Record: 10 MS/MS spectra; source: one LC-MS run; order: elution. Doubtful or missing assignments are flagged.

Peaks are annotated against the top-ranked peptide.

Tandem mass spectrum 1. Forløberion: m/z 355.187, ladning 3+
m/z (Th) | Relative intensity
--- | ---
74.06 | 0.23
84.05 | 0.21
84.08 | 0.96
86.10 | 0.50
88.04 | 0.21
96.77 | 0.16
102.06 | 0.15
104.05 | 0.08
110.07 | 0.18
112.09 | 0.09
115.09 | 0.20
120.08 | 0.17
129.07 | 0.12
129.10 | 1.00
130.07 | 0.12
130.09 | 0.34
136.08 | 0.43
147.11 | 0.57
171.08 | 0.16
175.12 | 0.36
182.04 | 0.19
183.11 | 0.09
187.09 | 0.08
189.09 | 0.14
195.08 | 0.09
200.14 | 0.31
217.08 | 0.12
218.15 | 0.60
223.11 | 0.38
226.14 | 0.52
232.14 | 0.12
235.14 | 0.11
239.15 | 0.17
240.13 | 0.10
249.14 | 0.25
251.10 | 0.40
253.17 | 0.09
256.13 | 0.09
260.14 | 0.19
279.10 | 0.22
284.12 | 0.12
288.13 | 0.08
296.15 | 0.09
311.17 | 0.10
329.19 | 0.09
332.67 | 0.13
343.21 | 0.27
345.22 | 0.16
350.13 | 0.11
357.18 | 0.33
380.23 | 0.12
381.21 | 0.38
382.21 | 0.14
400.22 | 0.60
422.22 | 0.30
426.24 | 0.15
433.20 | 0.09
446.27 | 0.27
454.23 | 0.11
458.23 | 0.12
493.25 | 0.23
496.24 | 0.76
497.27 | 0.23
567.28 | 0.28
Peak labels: none
Possible sequences: unassigned

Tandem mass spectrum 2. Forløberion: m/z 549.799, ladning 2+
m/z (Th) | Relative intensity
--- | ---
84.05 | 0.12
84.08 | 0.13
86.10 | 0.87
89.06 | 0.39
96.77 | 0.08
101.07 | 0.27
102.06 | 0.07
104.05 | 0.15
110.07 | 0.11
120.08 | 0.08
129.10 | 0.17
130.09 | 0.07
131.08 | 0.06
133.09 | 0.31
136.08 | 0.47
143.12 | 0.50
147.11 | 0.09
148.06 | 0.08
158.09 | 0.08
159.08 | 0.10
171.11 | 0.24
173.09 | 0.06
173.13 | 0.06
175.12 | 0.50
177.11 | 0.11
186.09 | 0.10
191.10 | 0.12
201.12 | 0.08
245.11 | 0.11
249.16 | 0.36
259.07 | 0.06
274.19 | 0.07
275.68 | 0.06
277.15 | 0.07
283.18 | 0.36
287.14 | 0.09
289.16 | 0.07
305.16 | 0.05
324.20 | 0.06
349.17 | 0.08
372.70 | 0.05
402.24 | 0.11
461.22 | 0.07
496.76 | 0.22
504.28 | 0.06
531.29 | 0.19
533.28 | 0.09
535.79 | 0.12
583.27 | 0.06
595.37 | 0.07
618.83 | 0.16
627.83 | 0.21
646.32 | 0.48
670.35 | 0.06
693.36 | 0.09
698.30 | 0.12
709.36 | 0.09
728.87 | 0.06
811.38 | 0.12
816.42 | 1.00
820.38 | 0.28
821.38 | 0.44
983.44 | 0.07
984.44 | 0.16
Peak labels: none
Possible sequences: no confident match

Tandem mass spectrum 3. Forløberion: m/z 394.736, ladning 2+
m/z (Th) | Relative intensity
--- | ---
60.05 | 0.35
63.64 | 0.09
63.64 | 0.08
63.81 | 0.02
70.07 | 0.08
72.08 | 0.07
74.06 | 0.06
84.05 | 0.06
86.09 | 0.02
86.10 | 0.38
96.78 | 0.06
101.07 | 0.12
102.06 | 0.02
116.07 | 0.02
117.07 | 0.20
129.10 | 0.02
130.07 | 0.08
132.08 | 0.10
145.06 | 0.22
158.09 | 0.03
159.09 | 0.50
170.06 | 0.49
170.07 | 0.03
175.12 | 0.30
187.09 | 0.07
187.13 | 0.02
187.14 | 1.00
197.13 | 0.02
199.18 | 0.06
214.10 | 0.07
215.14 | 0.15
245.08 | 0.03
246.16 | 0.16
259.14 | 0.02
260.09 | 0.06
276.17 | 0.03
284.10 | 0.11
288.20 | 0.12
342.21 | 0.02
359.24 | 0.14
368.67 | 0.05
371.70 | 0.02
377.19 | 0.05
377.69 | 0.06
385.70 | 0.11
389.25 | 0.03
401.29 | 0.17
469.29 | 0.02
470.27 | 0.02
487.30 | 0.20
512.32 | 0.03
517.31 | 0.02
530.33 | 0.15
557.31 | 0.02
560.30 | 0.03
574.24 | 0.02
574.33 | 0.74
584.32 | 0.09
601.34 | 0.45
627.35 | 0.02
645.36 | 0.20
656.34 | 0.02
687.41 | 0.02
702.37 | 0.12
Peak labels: 175.12: y1 +R | 276.17: y2 +T | 389.25: y3 +L | 517.31: y4 +Q | 574.33: y5 +G | 215.14: b2 +TL | 158.09: y1-NH3 | 259.14: y2-NH3 | 557.31: y5-NH3 | 197.13: b2-H2O | 74.06: a1 | 187.14: a2 | 84.05: Q-NH3 immonium | 86.10: L/I immonium | 101.07: Q immonium
Possible sequences:
  TLGQLTR, probable, 95%
Monoisotopic mass: 787.4552 Da
Backbone bonds with an ion: 5 of 6

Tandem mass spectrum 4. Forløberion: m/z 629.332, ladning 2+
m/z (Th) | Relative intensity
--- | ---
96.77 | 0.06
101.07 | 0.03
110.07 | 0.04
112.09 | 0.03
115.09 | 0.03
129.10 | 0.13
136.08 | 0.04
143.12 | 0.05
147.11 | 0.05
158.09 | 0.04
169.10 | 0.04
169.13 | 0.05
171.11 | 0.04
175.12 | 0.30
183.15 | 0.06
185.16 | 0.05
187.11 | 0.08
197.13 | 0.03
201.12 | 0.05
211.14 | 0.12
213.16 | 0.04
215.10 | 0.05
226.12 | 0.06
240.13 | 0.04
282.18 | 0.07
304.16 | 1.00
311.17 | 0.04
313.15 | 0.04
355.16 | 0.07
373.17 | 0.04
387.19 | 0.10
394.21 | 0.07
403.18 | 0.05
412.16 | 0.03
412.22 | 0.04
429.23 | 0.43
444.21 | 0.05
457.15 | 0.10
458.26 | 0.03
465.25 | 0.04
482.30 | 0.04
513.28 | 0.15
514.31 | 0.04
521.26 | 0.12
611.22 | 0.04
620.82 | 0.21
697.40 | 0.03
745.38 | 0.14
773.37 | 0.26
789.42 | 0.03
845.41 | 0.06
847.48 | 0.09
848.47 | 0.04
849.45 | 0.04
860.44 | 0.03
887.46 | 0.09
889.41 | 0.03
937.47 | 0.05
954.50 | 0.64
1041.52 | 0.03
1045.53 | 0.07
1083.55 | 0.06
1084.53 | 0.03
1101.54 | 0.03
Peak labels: 175.12: y1 +R | 304.16: y2 +E | 745.38: y7 | 513.28: b4 | 697.40: b6 +AI | 954.50: b9 +AAD | 1083.55: b10 +E | 158.09: y1-NH3 | 1084.53: y10-NH3 | 937.47: b9-NH3 | 620.82: parent-NH3²⁺ | 101.07: Q immonium | 112.09: R-NH3 immonium
Possible sequences:
  RLQDAIAADER, likely, 75%
  none of these, unlikely, 25%

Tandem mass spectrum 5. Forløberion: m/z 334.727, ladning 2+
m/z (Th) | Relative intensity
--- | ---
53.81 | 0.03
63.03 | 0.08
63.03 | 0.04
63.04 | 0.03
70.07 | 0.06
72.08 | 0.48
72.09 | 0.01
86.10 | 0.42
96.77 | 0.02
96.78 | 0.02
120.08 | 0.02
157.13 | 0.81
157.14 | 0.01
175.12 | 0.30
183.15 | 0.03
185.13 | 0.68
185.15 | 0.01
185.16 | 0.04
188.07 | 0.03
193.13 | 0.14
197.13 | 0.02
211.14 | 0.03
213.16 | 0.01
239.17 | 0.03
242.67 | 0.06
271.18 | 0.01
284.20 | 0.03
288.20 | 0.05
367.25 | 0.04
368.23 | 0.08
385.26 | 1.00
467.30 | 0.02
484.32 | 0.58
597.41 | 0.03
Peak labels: none
Possible sequences: not identified

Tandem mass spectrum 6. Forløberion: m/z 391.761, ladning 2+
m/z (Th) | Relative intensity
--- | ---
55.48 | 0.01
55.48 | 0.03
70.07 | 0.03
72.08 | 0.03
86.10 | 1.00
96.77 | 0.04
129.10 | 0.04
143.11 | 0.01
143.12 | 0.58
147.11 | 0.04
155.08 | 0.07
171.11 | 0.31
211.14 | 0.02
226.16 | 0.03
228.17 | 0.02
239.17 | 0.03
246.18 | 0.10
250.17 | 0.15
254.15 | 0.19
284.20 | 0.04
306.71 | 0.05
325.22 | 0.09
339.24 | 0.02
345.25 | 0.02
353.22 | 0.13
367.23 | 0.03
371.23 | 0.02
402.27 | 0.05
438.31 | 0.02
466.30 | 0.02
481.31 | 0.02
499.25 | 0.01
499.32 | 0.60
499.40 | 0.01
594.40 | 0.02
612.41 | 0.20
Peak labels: 147.11: y1 +K | 246.18: y2 +V | 345.25: y3 +V | 402.27: y4 +G | 499.32: y5 +P | 250.17: y5²⁺ | 612.41: y6 +L | 306.71: y6²⁺ | 171.11: b2 +GL | 284.20: b3 +L | 129.10: y1-H2O | 228.17: y2-H2O | 143.12: a2 | 155.08: int. PG | 211.14: int. LP | 254.15: int. PGV | 353.22: int. PGVV | 367.23: int. LPGV | 70.07: P immonium | 72.08: V immonium | 86.10: L/I immonium
Possible sequences:
  GLLPGVVK, probable, 95%
Monoisotopic mass: 781.5062 Da
Backbone bonds with an ion: 6 of 7

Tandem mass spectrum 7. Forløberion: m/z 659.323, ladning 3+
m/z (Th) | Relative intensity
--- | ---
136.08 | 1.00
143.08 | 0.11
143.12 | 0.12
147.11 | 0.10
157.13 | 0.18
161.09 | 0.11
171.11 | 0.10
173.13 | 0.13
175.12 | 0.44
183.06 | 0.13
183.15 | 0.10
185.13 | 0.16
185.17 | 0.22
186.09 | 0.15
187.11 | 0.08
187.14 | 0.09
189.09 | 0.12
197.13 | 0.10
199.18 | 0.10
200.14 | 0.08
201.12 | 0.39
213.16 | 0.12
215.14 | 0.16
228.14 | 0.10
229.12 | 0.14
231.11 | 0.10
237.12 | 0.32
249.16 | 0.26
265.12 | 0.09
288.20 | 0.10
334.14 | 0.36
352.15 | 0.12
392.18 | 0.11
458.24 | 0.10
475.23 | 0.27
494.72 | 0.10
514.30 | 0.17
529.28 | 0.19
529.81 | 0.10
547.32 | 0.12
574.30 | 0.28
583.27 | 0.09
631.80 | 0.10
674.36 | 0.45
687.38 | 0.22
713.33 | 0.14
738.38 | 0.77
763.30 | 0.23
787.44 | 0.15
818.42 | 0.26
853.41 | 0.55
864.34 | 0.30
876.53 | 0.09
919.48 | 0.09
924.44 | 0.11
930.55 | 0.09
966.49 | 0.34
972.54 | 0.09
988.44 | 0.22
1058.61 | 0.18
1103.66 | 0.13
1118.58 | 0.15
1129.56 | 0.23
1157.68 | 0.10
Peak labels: none
Possible sequences: no peptide assigned

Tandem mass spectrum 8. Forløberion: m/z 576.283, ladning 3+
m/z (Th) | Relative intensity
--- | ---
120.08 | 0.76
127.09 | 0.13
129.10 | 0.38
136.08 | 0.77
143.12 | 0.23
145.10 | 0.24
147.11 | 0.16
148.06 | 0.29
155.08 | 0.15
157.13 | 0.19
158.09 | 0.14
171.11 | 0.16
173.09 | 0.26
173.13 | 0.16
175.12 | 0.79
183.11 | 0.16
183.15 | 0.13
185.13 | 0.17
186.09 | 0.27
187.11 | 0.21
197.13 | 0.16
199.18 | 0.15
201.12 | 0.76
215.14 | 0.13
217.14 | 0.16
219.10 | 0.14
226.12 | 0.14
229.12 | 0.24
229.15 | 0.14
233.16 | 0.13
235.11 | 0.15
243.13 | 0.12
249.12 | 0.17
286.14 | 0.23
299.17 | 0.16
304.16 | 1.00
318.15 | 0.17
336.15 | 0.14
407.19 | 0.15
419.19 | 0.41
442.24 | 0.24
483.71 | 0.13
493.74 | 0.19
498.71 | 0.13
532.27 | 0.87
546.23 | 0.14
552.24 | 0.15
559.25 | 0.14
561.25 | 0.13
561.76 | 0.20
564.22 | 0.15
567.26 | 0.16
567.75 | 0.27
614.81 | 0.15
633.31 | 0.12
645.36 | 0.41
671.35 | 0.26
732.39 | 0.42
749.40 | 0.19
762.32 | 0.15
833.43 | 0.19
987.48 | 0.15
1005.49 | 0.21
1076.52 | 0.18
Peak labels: none
Possible sequences: no reliable match

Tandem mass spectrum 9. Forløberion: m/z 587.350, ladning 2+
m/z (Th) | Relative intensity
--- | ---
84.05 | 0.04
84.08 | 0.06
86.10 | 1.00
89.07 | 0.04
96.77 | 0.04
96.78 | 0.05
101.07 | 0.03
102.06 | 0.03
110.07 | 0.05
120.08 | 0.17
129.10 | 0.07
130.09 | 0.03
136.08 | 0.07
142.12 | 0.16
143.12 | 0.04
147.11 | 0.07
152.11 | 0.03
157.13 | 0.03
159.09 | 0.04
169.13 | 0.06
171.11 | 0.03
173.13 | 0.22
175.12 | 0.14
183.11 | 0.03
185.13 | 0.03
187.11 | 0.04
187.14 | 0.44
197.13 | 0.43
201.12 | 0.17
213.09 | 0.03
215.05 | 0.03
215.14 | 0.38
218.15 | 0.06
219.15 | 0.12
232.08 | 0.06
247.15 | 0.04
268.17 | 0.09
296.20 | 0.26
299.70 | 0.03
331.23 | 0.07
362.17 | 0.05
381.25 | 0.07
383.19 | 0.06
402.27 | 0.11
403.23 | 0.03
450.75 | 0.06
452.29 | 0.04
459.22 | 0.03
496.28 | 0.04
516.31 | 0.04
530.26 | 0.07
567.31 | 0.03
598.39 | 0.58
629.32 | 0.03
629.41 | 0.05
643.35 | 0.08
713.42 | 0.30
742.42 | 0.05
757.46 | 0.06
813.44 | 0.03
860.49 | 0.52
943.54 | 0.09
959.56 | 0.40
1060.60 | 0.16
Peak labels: none
Possible sequences: unknown

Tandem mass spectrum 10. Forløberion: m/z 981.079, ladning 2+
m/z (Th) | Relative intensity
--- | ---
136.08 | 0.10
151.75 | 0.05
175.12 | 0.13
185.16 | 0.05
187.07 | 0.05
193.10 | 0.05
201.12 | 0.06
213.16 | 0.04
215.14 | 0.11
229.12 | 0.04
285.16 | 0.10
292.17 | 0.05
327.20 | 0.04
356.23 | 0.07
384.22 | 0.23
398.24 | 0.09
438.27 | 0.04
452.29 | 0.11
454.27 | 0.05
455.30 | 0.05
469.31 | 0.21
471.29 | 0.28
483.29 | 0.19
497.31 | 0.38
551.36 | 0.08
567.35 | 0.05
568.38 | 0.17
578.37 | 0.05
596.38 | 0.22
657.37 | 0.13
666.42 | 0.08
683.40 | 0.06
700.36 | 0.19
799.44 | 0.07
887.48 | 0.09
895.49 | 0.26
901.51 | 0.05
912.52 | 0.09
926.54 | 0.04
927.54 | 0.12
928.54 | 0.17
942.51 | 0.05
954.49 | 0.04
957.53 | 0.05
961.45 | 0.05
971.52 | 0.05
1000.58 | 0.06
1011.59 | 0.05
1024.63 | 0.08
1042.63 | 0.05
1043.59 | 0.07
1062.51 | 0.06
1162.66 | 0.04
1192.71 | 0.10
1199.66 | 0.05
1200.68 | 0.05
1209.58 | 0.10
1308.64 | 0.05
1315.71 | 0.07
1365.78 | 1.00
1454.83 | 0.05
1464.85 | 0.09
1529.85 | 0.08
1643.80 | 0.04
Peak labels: 471.29: y5 | 700.36: y8 +GGD | 799.44: y9 +V | 912.52: y10 +L | 1011.59: y11 +V | 1365.78: y15 | 683.40: y15²⁺ | 1464.85: y16 +V | 213.16: b2 +VL | 327.20: b4 +GG | 384.22: b5 +G | 497.31: b6 +L | 596.38: b7 +V | 356.23: y4-H2O | 454.27: y5-NH3 | 895.49: y10-NH3 | 578.37: b7-H2O | 185.16: a2 | 469.31: a6 | 568.38: a7 | 201.12: int. SL | 285.16: int. LGGG | 567.35: int. PGSLVL
Possible sequences:
  VLGGGLVPGSLVLVGGDPGIGK, possible, 45%
  VLGGGIVPGSLVLVGGDPGIGK, possible, 45%
These differ only by I and L, which have the same mass.

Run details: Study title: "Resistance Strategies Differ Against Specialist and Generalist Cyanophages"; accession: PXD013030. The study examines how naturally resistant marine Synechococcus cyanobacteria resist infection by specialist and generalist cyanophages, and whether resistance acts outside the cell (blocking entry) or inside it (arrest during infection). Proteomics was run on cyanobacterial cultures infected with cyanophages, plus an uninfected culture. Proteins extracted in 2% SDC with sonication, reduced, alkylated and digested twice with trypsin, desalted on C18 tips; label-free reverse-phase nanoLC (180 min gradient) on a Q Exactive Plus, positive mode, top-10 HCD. Sample details: organism: Synechococcus; treatment: cyanophage infection. Enzymatic digestion was performed using trypsin. Fragmentation was carried out by HCD.